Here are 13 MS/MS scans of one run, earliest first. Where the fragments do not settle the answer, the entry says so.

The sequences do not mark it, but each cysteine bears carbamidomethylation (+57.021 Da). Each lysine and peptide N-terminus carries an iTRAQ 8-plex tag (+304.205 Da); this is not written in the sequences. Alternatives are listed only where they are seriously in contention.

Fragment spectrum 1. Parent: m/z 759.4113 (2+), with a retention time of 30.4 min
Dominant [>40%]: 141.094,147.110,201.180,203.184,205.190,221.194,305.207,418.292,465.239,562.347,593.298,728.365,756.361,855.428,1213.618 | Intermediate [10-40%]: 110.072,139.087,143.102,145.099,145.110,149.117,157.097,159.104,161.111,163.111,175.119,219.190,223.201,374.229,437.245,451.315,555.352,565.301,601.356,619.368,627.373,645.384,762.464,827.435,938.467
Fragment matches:
y1+: 451.32
y2+: 562.35
y4+: 762.46
b1+: 465.24
b2+: 593.30
b3+: 756.36
b4+: 855.43
y3-H2O+: 645.38
b5-H2O+: 938.47
a1+: 437.25
a2+: 565.30
a3+: 728.37
a4+: 827.44
Top candidate: CQYVTE(-18.01)K, probability 0.80; CQYVT(-18.01)EK, probability 0.10

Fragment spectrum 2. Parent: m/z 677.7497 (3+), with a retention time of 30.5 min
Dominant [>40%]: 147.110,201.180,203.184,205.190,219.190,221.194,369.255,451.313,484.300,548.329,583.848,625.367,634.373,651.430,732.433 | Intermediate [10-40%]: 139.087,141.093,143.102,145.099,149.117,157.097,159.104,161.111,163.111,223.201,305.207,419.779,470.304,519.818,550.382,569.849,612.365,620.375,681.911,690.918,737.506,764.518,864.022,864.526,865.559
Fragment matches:
y1+: 451.31
y2+: 550.38
y3+: 651.43
y4+: 764.52
y5+: 865.56
b1+: 737.51
b1++: 369.26
b2++: 419.78
b3++: 484.30
b4++: 519.82
b5++: 548.33
b6++: 583.85
b7++: 634.37
b8++: 690.92
b7-H2O++: 625.37
b8-H2O++: 681.91
b9-H2O++: 732.43
Top candidate: KTEAGATLTVK, probability 0.99
Chemical formula: C69[13C]21H159N22[15N]3O26; Cleavage: one end was not made by the enzyme

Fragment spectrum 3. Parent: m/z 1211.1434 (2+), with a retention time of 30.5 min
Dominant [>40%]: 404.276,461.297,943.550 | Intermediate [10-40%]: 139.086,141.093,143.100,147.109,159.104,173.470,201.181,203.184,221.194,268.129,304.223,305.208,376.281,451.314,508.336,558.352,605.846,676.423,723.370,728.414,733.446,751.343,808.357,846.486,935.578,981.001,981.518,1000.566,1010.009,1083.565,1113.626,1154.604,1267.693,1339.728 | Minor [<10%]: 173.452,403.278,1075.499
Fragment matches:
y1+: 451.31
y2+: 508.34
y4+: 676.42
y5+: 733.45
y6+: 846.49
y7+: 943.55
y8+: 1000.57
y9+: 1113.63
y10++: 605.85
y11+: 1267.69
y19++: 981.00
b1+: 404.28
b2+: 461.30
b3+: 558.35
b5+: 728.41
b9+: 1083.57
b10+: 1154.60
a1+: 376.28
int(GPP(+15.99)): 268.13
Top candidate: VGPP(+15.99)GPSGNAGPP(+15.99)GPP(+15.99)GPAGK, probability 0.70

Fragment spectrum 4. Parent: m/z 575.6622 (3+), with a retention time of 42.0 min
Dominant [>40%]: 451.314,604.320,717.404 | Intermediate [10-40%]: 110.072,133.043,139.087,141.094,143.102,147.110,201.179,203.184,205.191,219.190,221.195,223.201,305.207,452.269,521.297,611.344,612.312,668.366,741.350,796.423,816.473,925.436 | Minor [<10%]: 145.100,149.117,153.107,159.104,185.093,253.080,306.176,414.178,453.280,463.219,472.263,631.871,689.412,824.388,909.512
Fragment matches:
y1+: 451.31
y2+: 611.34
y2++: 306.18
y4+: 796.42
y5+: 909.51
b3+: 604.32
b4+: 717.40
b5+: 816.47
a4+: 689.41
immonium C(cam): 133.04
Top candidate: PSDIVIGQCK, probability 0.99
Chemical formula: C61[13C]14H129N19[15N]2O22S

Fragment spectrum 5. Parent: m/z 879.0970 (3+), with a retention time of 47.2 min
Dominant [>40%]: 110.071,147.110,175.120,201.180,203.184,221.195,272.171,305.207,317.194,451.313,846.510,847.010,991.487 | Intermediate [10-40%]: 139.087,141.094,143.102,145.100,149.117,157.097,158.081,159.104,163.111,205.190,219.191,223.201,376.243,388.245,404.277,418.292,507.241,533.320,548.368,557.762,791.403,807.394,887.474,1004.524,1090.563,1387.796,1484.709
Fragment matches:
y1+: 175.12
y3+: 317.19
b1+: 418.29
b2+: 533.32
b4+: 807.39
y7-CH4SO+: 791.40
y9-CH4SO+: 991.49
y13-NH3+: 1484.71
b6-H2O++: 507.24
b7-H2O++: 557.76
immonium H: 110.07
Top candidate: LDNCHSTPLHVAEYM(+15.99)LDAAR via the M+2 peak, probability 0.40; LDNCHSTP(+15.99)LHVAEYMLDAAR via the M+2 peak, probability 0.10

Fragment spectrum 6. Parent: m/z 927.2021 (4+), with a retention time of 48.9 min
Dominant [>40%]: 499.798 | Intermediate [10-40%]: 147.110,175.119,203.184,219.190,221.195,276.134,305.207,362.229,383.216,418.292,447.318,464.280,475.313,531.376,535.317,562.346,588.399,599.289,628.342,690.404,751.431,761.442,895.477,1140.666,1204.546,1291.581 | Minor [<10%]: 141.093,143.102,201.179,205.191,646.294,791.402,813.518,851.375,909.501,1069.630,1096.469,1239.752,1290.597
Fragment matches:
y1+: 175.12
y3+: 383.22
y5+: 599.29
y7+: 851.38
y10+: 1204.55
y11+: 1291.58
y11++: 646.29
y20++: 1096.47
b1+: 418.29
b2+: 531.38
b3+: 588.40
b5+: 813.52
b8+: 1069.63
b9+: 1140.67
b10+: 1239.75
Top candidate: LLGPQNAAAVFQAQNDSAAQDSPQQHN(+0.98)SEHAR, probability 0.90
Chemical formula: C148[13C]7H241N50[15N]O55

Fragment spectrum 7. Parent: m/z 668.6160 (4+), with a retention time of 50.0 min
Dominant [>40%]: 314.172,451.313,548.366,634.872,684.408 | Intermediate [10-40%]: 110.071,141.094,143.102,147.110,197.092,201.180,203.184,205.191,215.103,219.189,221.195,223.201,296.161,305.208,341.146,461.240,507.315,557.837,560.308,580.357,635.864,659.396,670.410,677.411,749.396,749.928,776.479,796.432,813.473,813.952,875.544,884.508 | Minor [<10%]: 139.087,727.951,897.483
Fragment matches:
y1+: 451.31
y2+: 580.36
y4+: 796.43
y5+: 897.48
b3++: 507.32
b4++: 557.84
b6++: 634.87
b7++: 684.41
b8++: 749.93
b9++: 813.95
Top candidate: KFETPGVMQFTSEEK via the M+1 peak, probability 0.98
Chemical formula: C99[13C]21H192N27[15N]3O35S

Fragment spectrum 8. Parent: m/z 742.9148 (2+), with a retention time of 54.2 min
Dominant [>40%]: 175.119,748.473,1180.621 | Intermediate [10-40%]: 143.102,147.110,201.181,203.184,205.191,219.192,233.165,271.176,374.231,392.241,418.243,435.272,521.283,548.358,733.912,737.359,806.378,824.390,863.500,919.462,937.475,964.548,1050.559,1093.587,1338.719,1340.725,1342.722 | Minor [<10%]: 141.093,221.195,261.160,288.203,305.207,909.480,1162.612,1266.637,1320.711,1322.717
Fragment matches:
y1+: 175.12
y2+: 288.20
y3+: 435.27
y4+: 548.36
y6+: 748.47
y7+: 863.50
y8+: 964.55
y9+: 1093.59
b1+: 392.24
b2+: 521.28
b4+: 737.36
b5+: 824.39
b6+: 937.48
b7+: 1050.56
y2-NH3+: 271.18
y3-NH3+: 418.24
b5-H2O+: 806.38
b6-H2O+: 919.46
a6+: 909.48
p-H2O++: 733.91
int(IF-CO): 233.17
int(IF): 261.16
Top candidate: SETDSIIFIR, probability 0.99
Chemical formula: C59[13C]7H109N16[15N]O21; Cleavage: one end was not made by the enzyme

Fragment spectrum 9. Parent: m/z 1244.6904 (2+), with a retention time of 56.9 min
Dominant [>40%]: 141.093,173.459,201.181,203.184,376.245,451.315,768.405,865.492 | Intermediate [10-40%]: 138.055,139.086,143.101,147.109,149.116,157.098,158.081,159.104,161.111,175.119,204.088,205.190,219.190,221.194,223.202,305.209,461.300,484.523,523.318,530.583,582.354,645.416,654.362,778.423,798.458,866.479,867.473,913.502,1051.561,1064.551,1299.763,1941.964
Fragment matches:
y1+: 451.32
y2+: 582.35
y4+: 865.49
y5+: 1051.56
b1+: 376.25
b2+: 523.32
b3+: 654.36
b4+: 768.41
b5+: 867.47
b6+: 1299.76
cleaved tag: 305.21
Top candidate: AFMNVKHWPWMK via the M+1 peak, probability 0.99
Chemical formula: C97[13C]21H179N28[15N]3O23S2

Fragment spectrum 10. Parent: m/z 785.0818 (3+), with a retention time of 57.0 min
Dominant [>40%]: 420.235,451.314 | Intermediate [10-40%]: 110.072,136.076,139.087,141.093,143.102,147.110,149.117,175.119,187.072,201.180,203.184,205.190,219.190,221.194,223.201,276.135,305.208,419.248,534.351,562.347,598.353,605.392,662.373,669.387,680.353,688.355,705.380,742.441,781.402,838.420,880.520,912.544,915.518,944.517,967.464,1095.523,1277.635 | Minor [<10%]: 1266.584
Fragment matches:
y1+: 451.31
y2+: 598.35
y3+: 669.39
y5+: 944.52
b1+: 420.24
b3+: 680.35
b4+: 781.40
b5+: 838.42
b6+: 967.46
b7+: 1095.52
y2-CH4SO+: 534.35
y3-CH4SO+: 605.39
y5-CH4SO+: 880.52
b9-H2O+: 1277.64
int(GE): 187.07
int(FQ): 276.14
immonium Y: 136.08
Top candidate: DPYTGEQISLFQAM(+15.99)K via the M+1 peak, probability 0.99
Chemical formula: C91[13C]14H166N24[15N]2O32S

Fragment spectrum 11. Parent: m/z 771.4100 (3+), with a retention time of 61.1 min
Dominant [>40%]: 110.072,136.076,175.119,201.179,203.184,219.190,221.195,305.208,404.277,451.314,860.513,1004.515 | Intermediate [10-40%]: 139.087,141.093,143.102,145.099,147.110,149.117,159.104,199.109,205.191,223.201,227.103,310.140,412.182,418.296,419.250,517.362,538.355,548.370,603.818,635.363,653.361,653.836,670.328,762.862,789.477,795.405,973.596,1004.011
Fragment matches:
y1+: 175.12
b1+: 419.25
b11++: 795.41
immonium Y: 136.08
Top candidate: NVANARDYYFALAYTVR via the M+1 peak, probability 0.35; LGAGREAGRPRECFQFR via the M+1 peak, probability 0.20

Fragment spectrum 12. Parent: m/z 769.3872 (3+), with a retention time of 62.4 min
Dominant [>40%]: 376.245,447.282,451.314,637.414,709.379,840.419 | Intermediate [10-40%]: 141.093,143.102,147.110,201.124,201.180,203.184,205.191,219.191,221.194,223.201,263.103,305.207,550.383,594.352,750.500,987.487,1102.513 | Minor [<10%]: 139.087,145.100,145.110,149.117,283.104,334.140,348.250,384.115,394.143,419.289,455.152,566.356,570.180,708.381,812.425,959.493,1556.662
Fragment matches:
y1+: 451.31
y2+: 550.38
y3+: 637.41
y4+: 750.50
b1+: 376.25
b2+: 447.28
b3+: 594.35
b4+: 709.38
b5+: 840.42
b6+: 987.49
b7+: 1102.51
b13+: 1556.66
a1+: 348.25
a2+: 419.29
a3+: 566.36
a5+: 812.43
a6+: 959.49
int(IS): 201.12
int(FD): 263.10
int(AD(-18.01)GG): 283.10
int(AFD): 334.14
int(FDM): 394.14
Top candidate: AAFDMFDAD(-18.01)GGGDISVK, probability 0.45; AAFDMFDADGGGD(-18.01)ISVK, probability 0.40

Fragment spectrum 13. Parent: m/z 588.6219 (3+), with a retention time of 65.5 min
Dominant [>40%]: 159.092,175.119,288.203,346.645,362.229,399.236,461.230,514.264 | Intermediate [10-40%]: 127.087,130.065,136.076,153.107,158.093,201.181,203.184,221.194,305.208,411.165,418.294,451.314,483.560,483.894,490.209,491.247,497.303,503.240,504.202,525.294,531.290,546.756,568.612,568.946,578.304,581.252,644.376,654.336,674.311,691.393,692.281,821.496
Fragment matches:
y1+: 175.12
y2+: 288.20
y4+: 531.29
y5+: 644.38
b1+: 362.23
b2+: 525.29
b3+: 692.28
y1-NH3+: 158.09
y3-H2O+: 399.24
y4-NH3+: 514.26
a2+: 497.30
immonium Y: 136.08
immonium W: 159.09
Top candidate: GYEEWLLNEIR with a calcium ion in place of two protons (+37.947 Da) (unlocalised), probability 0.90
Species: Sus scrofa

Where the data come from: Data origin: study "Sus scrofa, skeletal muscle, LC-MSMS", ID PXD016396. Organism of origin: Sus scrofa domesticus. Weaned piglets were fed a control diet (1.31% lysine), a lysine-deficient diet (0.83%), or a lysine-deficient diet followed by rescue with the control level, to test whether satellite cells and the mTORC1 pathway mediate lysine-driven muscle growth. Longissimus dorsi muscle from day 28 was analysed by 8-plex iTRAQ proteomics, with the three diet groups multiplexed in each run. Sample conditions: run type: fraction series; strain: Duroc x Landrace x Large White crossbred; material: longissimus dorsi skeletal muscle; multiplexed diets: control (1.31% lysine), lysine deficiency (0.83% lysine), lysine rescue, pooled reference; fraction: 14. Proteins were subjected to digestion with trypsin. Precursors were fragmented using HCD; instrument: Orbitrap Fusion.